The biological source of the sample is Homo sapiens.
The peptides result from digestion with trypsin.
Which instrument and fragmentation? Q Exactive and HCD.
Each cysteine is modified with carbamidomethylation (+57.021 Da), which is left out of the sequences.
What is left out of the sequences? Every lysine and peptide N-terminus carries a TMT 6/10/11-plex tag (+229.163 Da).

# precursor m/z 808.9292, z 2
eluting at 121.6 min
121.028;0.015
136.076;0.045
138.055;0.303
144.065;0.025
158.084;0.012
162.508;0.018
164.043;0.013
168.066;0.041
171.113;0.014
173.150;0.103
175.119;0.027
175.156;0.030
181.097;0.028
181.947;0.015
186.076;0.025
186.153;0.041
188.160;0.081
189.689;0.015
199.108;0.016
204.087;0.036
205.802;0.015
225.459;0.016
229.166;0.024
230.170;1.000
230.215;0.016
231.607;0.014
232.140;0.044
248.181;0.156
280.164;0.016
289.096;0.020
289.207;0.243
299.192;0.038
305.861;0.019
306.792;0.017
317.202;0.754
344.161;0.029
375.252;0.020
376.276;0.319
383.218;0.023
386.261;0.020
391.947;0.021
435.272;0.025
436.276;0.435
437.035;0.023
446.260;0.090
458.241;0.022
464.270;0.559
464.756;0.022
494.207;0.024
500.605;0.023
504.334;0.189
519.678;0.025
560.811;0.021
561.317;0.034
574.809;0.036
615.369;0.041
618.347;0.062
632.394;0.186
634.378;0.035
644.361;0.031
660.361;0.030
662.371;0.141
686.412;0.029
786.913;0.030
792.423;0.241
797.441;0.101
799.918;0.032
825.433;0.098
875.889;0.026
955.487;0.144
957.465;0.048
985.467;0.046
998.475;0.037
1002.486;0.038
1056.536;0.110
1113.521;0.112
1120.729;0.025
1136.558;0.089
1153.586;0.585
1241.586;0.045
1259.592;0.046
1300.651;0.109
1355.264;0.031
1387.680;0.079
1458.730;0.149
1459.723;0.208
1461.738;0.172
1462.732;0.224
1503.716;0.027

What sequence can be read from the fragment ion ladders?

The precursor m/z of 808.9292 at charge 2+ translates to a neutral mass of 1615.844 Da.

Here is the y series, read from the C-terminus and starting from water plus a proton (19.018):
y1 376.276: +357.258 = K(+229.16)
y2 504.334: +128.058 = Q
y3 632.394: +128.060 = Q
y4 792.423: +160.029 = C(+57.02)
y5 955.487: +163.064 = Y
y6 1056.536: +101.049 = T
y7 1153.586: +97.050 = P
y8 1300.651: +147.065 = F
Spacing between the final y ion and MH+: 316.20 = S with the terminal +229.16

The b series is read from the N-terminus and starts from a proton (1.007):
b1 317.202: +316.195 = S with the terminal +229.16
b2 464.270: +147.068 = F
b3 561.317: +97.047 = P
b4 662.371: +101.054 = T
b5 825.433: +163.062 = Y
b6 985.467: +160.034 = C(+57.02)
b7 1113.521: +128.054 = Q
b8 1241.586: +128.065 = Q
What is left from the last b ion to MH+ less water: 357.25 = K(+229.16)

The assignment is SFPTYCQQK, and calculation gives its mass as 1615.843 Da.

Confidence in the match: high
Assigned peaks: 136.076 Y immonium, 171.113 internal PT-CO, 181.097 internal PT-H2O, 199.108 internal PT, 230.170 whole tag, 289.096 internal CQ, 289.207 a1, 317.202 b1, 376.276 y1, 436.276 a2, 446.260 b2-H2O, 464.270 b2, 504.334 y2, 561.317 b3, 615.369 y3-NH3, 632.394 y3, 634.378 a4, 644.361 b4-H2O, 662.371 b4, 792.423 y4, 797.441 a5, 799.918 precursor-H2O 2+, 825.433 b5, 955.487 y5, 957.465 a6, 985.467 b6, 1056.536 y6, 1113.521 b7, 1136.558 y7-NH3, 1153.586 y7, 1241.586 b8, 1300.651 y8